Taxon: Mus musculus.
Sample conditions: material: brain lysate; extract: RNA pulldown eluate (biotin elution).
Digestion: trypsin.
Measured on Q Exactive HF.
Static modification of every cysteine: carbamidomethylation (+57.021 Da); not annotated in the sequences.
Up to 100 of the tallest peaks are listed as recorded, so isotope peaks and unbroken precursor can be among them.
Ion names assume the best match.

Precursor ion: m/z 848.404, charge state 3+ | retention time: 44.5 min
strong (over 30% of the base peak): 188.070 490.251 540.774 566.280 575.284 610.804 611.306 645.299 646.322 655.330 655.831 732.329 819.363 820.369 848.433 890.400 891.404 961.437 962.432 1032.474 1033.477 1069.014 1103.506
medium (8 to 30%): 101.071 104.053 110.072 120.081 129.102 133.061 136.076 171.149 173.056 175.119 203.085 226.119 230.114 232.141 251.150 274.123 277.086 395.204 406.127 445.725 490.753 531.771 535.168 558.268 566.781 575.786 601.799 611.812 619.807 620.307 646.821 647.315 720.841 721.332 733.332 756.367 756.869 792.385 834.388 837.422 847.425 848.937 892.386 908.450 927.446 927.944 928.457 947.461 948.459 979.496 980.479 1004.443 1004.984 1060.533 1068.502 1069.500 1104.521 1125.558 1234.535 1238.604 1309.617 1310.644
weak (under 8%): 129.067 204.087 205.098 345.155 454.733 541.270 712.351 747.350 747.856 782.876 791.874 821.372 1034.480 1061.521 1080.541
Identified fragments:
  175.119 y1 +R
  232.141 y2 +G
  395.204 y3 +Y
  558.268 y4 +Y
  645.299 y5 +S
  732.329 y6 +S
  819.363 y7 +S
  890.400 y8 +A
  961.437 y9 +A
  1032.474 y10 +A
  1103.506 y11 +A
  251.150 b2 +HL
  837.422 b8
  908.450 b9 +A
  454.733 b9++
  979.496 b10 +A
  490.251 b10++
  1080.541 b11 +T
  540.774 b11++
  1238.604 b13 +SA
  619.807 b13++
  655.330 b14++ +A
  720.841 b15++ +M
  756.367 b16++ +A
  445.725 b9-H2O++
  531.771 b11-H2O++
  575.284 b12-H2O++
  610.804 b13-H2O++
  646.322 b14-H2O++
  782.876 b17-H2O++
  203.085 int. AM
  230.114 int. SAA
  274.123 int. AAM
  101.071 imm. Q
  104.053 imm. M
  110.072 imm. H
  136.076 imm. Y
  204.087 int. AM iso1
  490.753 b10++ iso1
  575.786 b12-H2O++ iso1
  611.306 b13-H2O++ iso1
  611.812 b13-H2O++ iso2
  620.307 b13++ iso1
  646.821 b14-H2O++ iso1
  655.831 b14++ iso1
  733.332 y6 iso1
  756.869 b16++ iso1
  820.369 y7 iso1
  821.372 y7 iso2
  891.404 y8 iso1
  962.432 y9 iso1
  1033.477 y10 iso1
  1034.480 y10 iso2
Leading candidate: HLLQNSGSAATSAAMAAAASSSYYGR - 99%
Modified residues: none | Theoretical neutral mass: 2542.1870 Da | Bond coverage: 18 of 25 | Order not fixed by the main ion series: H1-L2, L3-S8, S12-A13